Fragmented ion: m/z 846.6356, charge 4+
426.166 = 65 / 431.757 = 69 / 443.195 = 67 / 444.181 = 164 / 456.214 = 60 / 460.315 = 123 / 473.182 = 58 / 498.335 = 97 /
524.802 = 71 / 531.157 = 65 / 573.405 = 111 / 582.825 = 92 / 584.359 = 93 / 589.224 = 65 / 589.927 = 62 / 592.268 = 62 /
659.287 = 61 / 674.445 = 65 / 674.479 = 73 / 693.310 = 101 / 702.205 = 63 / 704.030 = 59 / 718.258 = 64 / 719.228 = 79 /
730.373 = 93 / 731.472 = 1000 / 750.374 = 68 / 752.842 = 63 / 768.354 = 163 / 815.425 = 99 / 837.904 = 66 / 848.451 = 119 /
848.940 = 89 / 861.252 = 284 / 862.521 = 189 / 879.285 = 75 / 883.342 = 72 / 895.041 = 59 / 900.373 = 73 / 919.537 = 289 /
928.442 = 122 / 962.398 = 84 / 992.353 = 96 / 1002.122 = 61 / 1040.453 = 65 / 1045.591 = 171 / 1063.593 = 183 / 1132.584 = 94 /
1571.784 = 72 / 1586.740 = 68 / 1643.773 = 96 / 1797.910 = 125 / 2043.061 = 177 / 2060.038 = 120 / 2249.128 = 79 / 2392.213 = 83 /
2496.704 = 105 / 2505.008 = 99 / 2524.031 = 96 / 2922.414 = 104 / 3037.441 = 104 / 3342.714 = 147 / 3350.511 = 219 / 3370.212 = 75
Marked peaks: 460.32 y4 | 573.41 y5 +L | 674.45 y6 +T | 731.47 y7 +G | 862.52 y8 +M | 431.76 y8 2+ | 919.54 y9 +G | 1063.59 y11 +GS | 582.83 y12 2+ +T | 2060.04 y21 | 1132.58 y23 2+ +GF | 2392.21 y24 +Q | 444.18 b4 | 719.23 b6 +C(cam)D | 879.29 b7 +C(cam) | 992.35 b8 +L | 1045.59 y11-H2O | 2922.41 y28-H2O | 3037.44 y29-NH3 | 426.17 b4-H2O | 702.21 b6-NH3 | 861.25 b7-H2O | 2505.01 b24-NH3
Putative IDs:
1. EAENC(cam)DC(cam)LQGFQVC(cam)HSLGGGTGSGMGTLLISK [0.90]
Modified residues: carbamidomethylation on C5, carbamidomethylation on C7 and carbamidomethylation on C14; Calculated mass: 3382.5050 Da; Mass error: +2.4 ppm; Share of listed intensity explained: 51%

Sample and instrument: Organism: Arabidopsis thaliana. Sample details: material: seedlings; time: 10 days; extract: anti-GFP immunoprecipitation. Peptides were produced with trypsin as the protease. The instrument was timsTOF Pro, and the fragmentation method was CID.